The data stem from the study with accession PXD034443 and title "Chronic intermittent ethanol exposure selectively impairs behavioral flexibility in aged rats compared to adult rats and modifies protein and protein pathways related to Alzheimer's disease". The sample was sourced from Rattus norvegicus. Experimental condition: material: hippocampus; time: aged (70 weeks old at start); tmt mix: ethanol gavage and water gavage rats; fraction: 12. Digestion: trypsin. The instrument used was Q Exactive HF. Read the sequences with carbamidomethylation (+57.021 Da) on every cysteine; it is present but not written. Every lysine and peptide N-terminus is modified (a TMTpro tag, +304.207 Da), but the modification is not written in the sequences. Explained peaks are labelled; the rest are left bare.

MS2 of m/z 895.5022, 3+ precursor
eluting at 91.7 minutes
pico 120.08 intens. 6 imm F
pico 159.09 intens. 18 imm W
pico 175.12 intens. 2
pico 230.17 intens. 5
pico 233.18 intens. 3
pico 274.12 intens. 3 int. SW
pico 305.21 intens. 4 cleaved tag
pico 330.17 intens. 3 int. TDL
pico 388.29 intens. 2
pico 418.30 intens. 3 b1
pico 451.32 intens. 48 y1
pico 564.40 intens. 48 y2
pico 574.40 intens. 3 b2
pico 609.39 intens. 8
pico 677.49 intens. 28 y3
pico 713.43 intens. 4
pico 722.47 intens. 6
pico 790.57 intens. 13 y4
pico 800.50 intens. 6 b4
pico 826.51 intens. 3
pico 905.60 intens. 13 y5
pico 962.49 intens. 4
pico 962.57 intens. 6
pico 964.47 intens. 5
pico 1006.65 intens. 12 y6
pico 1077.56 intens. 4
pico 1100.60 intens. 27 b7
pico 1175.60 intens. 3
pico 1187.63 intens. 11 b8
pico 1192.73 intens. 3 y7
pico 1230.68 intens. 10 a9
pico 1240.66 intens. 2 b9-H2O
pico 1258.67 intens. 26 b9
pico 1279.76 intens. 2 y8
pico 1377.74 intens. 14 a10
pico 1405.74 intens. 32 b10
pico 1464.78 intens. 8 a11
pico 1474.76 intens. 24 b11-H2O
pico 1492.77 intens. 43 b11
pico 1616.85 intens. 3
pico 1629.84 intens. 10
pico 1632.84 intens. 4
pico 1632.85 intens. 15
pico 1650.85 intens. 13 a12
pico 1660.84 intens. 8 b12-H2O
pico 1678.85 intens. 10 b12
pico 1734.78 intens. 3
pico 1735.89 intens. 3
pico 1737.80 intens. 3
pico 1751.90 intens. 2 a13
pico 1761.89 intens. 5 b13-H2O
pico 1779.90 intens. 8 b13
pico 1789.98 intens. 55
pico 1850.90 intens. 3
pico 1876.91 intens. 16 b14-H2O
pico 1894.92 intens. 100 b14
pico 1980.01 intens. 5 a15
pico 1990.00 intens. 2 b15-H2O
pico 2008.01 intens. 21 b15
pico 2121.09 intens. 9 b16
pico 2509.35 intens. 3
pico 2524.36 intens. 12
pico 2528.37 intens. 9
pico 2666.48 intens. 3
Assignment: IRPEGQDSAFSWTDLLIK (prob. 99%)
Modifications: only the fixed ones
Calculated monoisotopic mass: 2683.4830 Da
Share of listed intensity explained: 77%
Backbone bonds with an ion: 14 of 17
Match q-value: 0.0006
Specificity: one end was not made by the enzyme
Residues whose order the peaks leave open: P3-E4, G5-D7